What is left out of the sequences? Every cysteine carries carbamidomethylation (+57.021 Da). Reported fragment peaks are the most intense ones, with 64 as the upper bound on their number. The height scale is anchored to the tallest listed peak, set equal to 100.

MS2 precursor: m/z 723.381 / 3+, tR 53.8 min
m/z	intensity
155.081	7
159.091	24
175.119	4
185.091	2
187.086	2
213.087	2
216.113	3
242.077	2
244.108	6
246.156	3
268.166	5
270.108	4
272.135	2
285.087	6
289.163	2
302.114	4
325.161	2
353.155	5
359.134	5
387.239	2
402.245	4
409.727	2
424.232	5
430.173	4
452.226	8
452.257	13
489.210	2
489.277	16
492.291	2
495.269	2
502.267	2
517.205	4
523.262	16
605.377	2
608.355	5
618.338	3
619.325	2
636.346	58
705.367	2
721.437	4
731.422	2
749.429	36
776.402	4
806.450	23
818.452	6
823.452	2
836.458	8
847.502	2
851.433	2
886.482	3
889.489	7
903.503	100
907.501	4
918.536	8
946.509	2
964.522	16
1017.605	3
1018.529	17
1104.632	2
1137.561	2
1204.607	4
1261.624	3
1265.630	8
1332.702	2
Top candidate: AGSHVALISAGWDPGLFSLNR, probability 99%
Molecular formula: C98H150N28O28
Theoretical neutral mass: 2167.1174 Da
Bond coverage: 15 of 20
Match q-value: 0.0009
Source protein: Meso-diaminopimelate D-dehydrogenase (HMP0721_2253, E6MJR8)
Position in protein: 112-132
Observed mass: 2167.121 Da
Stretches of unproven order: A1-H4, G15-F17
Assignments:
155.081	7	internal PG
159.091	24	W immonium
175.119	4	y1
185.091	2	internal DP-CO
187.086	2	n/a
213.087	2	internal DP
216.113	3	internal GW-CO
242.077	2	n/a
244.108	6	internal GW
246.156	3	n/a
268.166	5	internal PGL
270.108	4	internal DPG
272.135	2	y2-NH3
285.087	6	n/a
289.163	2	y2
302.114	4	internal WD
325.161	2	a4
353.155	5	b4
359.134	5	internal GWD
387.239	2	n/a
402.245	4	y3
409.727	2	b9-H2O 2+
424.232	5	a5
430.173	4	internal AGWD
452.226	8	b5
452.257	13	y8 2+
489.210	2	n/a
489.277	16	y4
492.291	2	n/a
495.269	2	a6
502.267	2	internal PGLFS
517.205	4	n/a
523.262	16	b6
605.377	2	n/a
608.355	5	a7
618.338	3	b7-H2O
619.325	2	y5-NH3
636.346	58	b7
705.367	2	n/a
721.437	4	a8
731.422	2	b8-H2O
749.429	36	b8
776.402	4	n/a
806.450	23	y7
818.452	6	b9-H2O
823.452	2	n/a
836.458	8	b9
847.502	2	n/a
851.433	2	n/a
886.482	3	y8-NH3
889.489	7	b10-H2O
903.503	100	y8
907.501	4	b10
918.536	8	n/a
946.509	2	b11-H2O
964.522	16	b11
1017.605	3	n/a
1018.529	17	y9
1104.632	2	n/a
1137.561	2	n/a
1204.607	4	y10
1261.624	3	y11
1265.630	8	b13
1332.702	2	n/a

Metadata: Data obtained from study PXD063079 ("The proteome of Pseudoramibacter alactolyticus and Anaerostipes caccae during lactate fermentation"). The study's record names Anaerostipes caccae and Pseudoramibacter alactolyticus. Recorded for this sample: material: cells; time: mid-exponential phase. The proteins were cleaved with trypsin. Data were collected with HCD fragmentation on Q Exactive.